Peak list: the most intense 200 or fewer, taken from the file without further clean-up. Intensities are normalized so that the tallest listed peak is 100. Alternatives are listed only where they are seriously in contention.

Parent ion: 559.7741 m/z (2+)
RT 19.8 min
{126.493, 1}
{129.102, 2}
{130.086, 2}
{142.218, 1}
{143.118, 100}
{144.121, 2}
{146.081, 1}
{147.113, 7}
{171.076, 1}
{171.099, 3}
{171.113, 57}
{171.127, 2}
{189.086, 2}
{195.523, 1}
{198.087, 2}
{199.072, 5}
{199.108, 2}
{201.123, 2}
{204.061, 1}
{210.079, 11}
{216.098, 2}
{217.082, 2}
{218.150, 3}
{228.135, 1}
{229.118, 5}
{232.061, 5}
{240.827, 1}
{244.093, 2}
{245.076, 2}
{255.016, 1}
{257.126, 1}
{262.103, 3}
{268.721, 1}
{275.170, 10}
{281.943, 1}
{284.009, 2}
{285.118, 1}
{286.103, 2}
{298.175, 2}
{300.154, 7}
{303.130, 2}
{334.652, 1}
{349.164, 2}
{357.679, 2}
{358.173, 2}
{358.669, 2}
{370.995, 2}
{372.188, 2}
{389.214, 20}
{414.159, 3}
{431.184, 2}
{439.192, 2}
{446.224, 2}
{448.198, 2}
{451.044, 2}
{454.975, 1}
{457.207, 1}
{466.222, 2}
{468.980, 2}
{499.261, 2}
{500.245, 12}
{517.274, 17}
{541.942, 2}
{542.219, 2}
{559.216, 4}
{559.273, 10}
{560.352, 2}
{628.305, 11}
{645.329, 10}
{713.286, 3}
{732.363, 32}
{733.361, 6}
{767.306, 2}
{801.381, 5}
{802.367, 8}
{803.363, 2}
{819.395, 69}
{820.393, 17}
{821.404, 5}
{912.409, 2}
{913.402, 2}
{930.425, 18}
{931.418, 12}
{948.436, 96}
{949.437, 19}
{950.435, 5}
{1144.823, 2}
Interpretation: AVESSQQNGAK
Match confidence: 0.99
Other contenders: nothing close
Calculated monoisotopic mass: 1117.5364 Da; Bond coverage: 9 of 10; Protein's organism: Homo sapiens; Precursor neutral mass: 1117.534 Da; Residues whose order the peaks leave open: A1-V2
Annotated peaks: 143.12 a2+, 948.44 y9+, 819.40 y8+, 171.11 b2+, 732.36 y7+, 389.21 y4+, 949.44 y9+ M+1, 930.43 y9-H2O+, 517.27 y5+, 820.39 y8+ M+1, 500.25 y5-NH3+, 628.31 y6-NH3+, 645.33 y6+, 275.17 y3+, 802.37 y8-NH3+, 147.11 y1+, 300.15 b3+, 733.36 y7+ M+1, 801.38 y8-H2O+, 229.12 internal-VE, 199.07 internal-ES-H2O, 950.44 y9+ M+2, 218.15 y2+, 201.12 y2-NH3+, 216.10 internal-SQ, 358.17 y7-NH3++, 357.68 y7-H2O++, 130.09 y1-NH3+, 372.19 y4-NH3+, 217.08 internal-ES, 303.13 internal-SSQ, 803.36 y8-NH3+ M+1, 198.09 internal-SQ-H2O, 129.10 y1-H2O+, 144.12 a2+ M+1, 189.09 internal-ES-CO, 285.12 internal-SSQ-H2O, 257.13 internal-QQ

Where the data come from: This sample is of Homo sapiens origin. The proteins underwent trypsin digestion. Precursor fragmentation: HCD.